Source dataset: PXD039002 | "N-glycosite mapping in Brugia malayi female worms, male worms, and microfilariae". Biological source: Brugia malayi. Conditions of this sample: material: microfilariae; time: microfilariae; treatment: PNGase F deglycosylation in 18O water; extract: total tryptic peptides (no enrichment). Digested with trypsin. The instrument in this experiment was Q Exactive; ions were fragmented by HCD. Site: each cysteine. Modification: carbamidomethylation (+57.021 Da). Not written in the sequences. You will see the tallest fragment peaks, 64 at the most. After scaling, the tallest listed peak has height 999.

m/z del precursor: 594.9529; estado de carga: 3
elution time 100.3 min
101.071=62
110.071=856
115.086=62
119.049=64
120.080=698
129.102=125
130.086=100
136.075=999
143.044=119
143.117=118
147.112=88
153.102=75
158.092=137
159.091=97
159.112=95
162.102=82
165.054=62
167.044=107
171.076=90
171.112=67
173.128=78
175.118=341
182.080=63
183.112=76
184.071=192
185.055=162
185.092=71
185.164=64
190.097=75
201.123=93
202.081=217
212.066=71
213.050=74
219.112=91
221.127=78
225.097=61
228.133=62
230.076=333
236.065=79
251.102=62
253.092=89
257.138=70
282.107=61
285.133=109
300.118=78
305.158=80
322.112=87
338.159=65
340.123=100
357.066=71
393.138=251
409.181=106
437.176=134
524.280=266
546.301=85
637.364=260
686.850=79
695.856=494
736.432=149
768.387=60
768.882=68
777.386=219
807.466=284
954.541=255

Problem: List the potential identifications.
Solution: {"NDYPSDHFAVITTFR": "very strong"}

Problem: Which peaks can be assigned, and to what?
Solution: 175.12 (y1) | 524.28 (y4) | 637.36 (y5) | 736.43 (y6) | 807.47 (y7) | 954.54 (y8) | 546.30 (y9 2+) | 695.86 (y12 2+) | 777.39 (y13 2+) | 230.08 (b2) | 393.14 (b3) | 158.09 (y1-NH3) | 305.16 (y2-NH3) | 686.85 (y12-H2O 2+) | 768.39 (y13-H2O 2+) | 212.07 (b2-H2O) | 213.05 (b2-NH3) | 202.08 (a2) | 143.12 (int. AV-CO) | 171.11 (int. AV) | 185.09 (int. PS) | 219.11 (int. FA) | 225.10 (int. DH-CO) | 253.09 (int. DH) | 257.14 (int. HF-CO) | 282.11 (int. PSD-H2O) | 285.13 (int. HF) | 300.12 (int. PSD) | 322.11 (int. SDH-H2O) | 340.12 (int. SDH) | 437.18 (int. PSDH) | 110.07 (immonium H) | 120.08 (immonium F) | 136.08 (immonium Y) | 768.88 (y13-H2O 2+ isotope)

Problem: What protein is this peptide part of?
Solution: Endo/exonuclease/phosphatase domain-containing protein (Bm3374, A0A4E9FXP7), residues 277 to 291.

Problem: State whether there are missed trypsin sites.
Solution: Zero missed sites.

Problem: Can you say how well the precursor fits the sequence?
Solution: The error is -0.2 ppm, given a calculated m/z of 594.9530.